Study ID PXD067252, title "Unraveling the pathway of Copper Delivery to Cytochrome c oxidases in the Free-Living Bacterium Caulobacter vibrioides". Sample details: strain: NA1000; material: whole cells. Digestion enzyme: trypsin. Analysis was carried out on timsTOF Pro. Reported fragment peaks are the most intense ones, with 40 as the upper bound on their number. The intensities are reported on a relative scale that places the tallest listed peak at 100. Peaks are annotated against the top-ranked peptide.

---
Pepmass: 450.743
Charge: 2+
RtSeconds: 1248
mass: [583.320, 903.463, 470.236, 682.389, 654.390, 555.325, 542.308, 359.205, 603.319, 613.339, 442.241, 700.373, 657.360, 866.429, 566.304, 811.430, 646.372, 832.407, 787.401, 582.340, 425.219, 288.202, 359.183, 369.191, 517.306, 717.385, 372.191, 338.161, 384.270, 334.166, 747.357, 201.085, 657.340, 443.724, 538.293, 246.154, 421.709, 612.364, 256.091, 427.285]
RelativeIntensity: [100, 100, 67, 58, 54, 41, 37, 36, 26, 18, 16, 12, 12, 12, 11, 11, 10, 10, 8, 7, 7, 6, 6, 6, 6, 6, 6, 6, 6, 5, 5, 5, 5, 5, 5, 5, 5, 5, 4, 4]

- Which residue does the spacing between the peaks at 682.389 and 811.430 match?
  A gap of 129.041 fits glutamate (E), residue mass 129.043.

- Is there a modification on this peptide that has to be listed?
  No reportable modification.

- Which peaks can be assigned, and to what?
  y2-18 = 201.085 | a4 = 442.241 | b4 = 470.236 | a5 = 555.325 | b5-17 = 566.304 | b5 = 583.320 | a6 = 654.390 | b6 = 682.389 | b7 = 811.430

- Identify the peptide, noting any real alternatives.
  * RPSEIVEA (very likely, 95%)

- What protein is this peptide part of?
  Transporter, sodium/bile acid symporter family (CCNA_01729, A0A0H3C8P0), residues 330 to 337.